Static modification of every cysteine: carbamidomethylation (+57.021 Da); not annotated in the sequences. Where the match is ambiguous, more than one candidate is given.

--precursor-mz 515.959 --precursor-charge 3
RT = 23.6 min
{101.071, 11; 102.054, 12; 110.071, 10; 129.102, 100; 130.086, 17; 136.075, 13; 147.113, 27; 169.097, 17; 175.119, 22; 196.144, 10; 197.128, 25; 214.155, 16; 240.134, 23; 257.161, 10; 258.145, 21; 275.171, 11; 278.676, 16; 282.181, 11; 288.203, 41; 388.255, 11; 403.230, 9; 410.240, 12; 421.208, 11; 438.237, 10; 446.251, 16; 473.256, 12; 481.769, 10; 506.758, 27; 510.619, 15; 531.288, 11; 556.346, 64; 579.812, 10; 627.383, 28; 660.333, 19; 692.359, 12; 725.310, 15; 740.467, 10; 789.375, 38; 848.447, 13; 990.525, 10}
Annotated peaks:
147.113  y1
275.171  y2
388.255  y3
556.346  y5
278.676  y5++
627.383  y6
740.467  y7
258.145  b2
421.208  b3
990.525  b8
579.812  b10++
129.102  y1-H2O
130.086  y1-NH3
257.161  y2-H2O
240.134  b2-H2O
531.288  b4-H2O
660.333  b5-H2O
789.375  b6-NH3
169.097  internal AP
282.181  internal IAP
410.240  internal QIAP
101.071  Q immonium
102.054  E immonium
136.075  Y immonium
Matches:
- KEYKEQIAPALQK (prob. 99%)
Modified residues: none | Formula: C70H116N18O21 | Calculated monoisotopic mass: 1544.8562 Da | Bonds covered: 8 of 12 | Protein: Large ribosomal subunit protein uL5 (rplE, A0A0H5B2S4) | Residues: 8-20 | Measured neutral mass: 1544.855 Da | Residues the ladder does not order: K1-E2, K4-Q6, P9-A10

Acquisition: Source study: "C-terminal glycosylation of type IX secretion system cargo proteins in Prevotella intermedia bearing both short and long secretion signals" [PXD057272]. Organism: Prevotella intermedia ATCC 25611 = DSM 20706. The proteins underwent trypsin digestion. Source instrument: Orbitrap Fusion Lumos.